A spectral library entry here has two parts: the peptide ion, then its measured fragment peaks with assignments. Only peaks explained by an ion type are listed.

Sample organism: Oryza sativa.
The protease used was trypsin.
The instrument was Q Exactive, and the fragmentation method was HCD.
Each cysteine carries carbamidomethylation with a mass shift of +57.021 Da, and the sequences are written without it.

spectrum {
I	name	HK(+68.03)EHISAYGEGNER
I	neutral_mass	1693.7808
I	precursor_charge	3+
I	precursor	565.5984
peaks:
[136.075, 27] = Imm-Y;[175.118, 22] = y1;[300.646, 54] = b4^2;[334.184, 25] = b2;[357.186, 17] = b5^2;[391.700, 55] = b6-H2O^2;[400.703, 25] = b6^2;[427.217, 17] = b7-H2O^2;
[436.223, 24] = b7^2;[445.216, 30] = b3-H2O;[475.224, 30] = y4;[600.285, 68] = b4;[644.254, 18] = y6-NH3;[661.285, 100] = y6;[824.354, 68] = y7;[895.375, 48] = y8;
[982.409, 60] = y9
}
Match confidence: very high